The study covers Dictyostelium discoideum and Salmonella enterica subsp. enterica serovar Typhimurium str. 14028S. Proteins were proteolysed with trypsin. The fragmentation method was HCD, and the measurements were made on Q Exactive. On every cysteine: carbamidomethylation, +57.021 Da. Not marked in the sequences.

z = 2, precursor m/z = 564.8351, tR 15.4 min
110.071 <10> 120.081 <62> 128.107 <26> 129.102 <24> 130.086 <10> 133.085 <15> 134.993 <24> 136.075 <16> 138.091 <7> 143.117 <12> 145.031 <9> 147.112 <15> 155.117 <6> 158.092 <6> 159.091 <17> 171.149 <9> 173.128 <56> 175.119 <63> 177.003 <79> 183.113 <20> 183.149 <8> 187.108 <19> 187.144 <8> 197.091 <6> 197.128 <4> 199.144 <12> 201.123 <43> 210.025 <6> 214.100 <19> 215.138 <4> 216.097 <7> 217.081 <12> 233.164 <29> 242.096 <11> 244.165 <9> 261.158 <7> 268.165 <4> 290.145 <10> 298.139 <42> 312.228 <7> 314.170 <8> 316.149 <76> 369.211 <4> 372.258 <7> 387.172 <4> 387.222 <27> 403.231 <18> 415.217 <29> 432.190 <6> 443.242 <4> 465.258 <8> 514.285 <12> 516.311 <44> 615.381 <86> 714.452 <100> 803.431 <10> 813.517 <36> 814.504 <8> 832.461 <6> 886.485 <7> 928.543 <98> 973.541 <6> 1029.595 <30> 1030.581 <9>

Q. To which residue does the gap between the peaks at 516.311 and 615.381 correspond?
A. With a residue mass of 99.068, valine (V) matches the gap of 99.070.

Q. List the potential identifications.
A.
1. VTDVVVLLDR (confidence 99%)

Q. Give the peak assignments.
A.
158.092: y1-17
171.149: internal VV-28
173.128: a2
175.119: y1
183.113: b2-18
199.144: internal VV
201.123: b2
217.081: internal TD
290.145: y2
298.139: b3-18
312.228: internal VVL
314.170: internal DVV
316.149: b3
387.222: a4
403.231: y3
415.217: b4
514.285: b5
516.311: y4
615.381: y5
714.452: y6
813.517: y7
928.543: y8
1029.595: y9

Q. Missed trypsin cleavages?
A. Count: 0.

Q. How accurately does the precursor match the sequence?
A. Compared with the calculated m/z (564.8348), the error amounts to +0.6 ppm.

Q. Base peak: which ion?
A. The identity of the m/z 714.452 peak is y6: the last 6 residues (VVLLDR), charge 1+.